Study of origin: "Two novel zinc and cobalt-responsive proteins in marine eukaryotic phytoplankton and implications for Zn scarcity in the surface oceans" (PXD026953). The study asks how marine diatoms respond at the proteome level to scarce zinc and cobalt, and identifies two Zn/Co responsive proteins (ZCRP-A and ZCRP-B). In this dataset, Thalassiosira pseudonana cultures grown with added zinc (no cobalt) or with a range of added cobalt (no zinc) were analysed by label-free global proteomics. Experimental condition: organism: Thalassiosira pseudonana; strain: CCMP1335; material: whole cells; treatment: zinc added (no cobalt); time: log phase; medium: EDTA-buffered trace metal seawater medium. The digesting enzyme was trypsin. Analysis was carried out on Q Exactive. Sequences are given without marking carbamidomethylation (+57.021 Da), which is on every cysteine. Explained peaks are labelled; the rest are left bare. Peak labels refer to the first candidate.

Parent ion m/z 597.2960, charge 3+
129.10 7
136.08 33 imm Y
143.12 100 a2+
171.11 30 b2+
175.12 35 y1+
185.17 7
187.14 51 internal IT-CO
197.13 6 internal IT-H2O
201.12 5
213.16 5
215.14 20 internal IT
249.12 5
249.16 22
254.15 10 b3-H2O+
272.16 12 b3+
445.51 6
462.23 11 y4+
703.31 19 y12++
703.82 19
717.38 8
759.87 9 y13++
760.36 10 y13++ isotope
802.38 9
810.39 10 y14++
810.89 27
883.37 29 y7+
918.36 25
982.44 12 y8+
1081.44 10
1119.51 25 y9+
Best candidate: GITINTAHVEYETADR
Match confidence: 0.99
Modifications: none
Backbone bonds with an ion: 8 of 15
From protein: Elongation factor Tu, chloroplastic (tufA, A0T100)
Protein positions: 60-75